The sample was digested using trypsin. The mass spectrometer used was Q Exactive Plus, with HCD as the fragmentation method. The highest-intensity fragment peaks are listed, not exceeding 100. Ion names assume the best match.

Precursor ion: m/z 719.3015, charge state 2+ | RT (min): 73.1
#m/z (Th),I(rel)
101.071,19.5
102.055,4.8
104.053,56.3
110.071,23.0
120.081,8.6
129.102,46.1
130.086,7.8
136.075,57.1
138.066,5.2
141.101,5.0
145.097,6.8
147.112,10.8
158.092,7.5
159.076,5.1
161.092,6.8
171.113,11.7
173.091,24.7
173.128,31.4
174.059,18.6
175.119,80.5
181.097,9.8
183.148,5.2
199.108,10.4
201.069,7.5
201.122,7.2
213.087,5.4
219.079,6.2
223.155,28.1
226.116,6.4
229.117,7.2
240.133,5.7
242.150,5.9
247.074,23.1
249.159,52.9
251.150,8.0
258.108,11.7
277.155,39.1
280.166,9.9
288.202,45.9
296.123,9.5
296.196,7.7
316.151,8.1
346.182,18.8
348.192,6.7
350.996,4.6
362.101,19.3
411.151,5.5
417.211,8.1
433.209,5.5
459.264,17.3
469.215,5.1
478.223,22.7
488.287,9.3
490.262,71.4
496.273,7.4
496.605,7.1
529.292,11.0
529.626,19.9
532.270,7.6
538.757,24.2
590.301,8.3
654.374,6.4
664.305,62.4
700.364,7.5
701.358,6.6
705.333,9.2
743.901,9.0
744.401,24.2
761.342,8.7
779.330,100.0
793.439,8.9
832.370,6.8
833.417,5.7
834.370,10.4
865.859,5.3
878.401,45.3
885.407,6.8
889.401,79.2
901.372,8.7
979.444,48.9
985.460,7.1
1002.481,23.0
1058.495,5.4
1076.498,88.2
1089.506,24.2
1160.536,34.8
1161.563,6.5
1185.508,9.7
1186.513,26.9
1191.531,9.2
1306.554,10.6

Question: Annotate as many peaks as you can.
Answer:
175.119 → y1 +R
478.223 → y4 +SSE
664.305 → y5 +W
779.330 → y6 +D
878.401 → y7 +V
979.444 → y8 +T
1076.498 → y9 +P
538.757 → y9^2
1191.531 → y10 +D
1306.554 → y11 +D
247.074 → b2 +MD
362.101 → b3 +D
158.092 → y1-NH3
1058.495 → y9-H2O
219.079 → a2
316.151 → internal TVD
102.055 → imm E
104.053 → imm M

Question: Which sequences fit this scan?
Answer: MDDPTVDWSSER
Est. probability: 99%

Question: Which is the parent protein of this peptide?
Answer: Eukaryotic peptide chain release factor GTP-binding subunit ERF3B (Gspt2, Q149F3), residues 355 to 366.